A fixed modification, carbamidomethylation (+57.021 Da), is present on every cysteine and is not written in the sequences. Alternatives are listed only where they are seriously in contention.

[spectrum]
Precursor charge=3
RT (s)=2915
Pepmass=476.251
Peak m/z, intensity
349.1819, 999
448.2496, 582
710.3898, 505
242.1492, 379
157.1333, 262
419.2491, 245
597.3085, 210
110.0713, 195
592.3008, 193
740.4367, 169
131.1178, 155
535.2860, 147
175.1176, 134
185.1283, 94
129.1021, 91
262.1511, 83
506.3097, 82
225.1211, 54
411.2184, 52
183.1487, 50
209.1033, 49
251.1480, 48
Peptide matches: {"ALIHAGTGNGSVSSR": "about even", "AIIHAGTGNGSVSSR": "about even"}
Neutral mass: 1425.731 Da
Interpreted peaks (best match): 110.0713 [immonium H] | 157.1333 [a2] | 175.1176 [y1] | 185.1283 [b2] | 209.1033 [int(HA)] | 251.1480 [int(IH)] | 262.1511 [y2] | 349.1819 [y3] | 448.2496 [y4] | 506.3097 [b5] | 535.2860 [y5] | 592.3008 [y6]

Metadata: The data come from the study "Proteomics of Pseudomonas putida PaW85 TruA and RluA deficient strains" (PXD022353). Sampled organism(s): Pseudomonas putida KT2440. Recorded for this sample: strain: PaW85 (KT2440 isogenic); material: whole cells; genotype: rluA deletion; medium: M9 glucose + casamino acids; time: mid-log phase. Protease used: trypsin. Spectrometer: LTQ Orbitrap XL.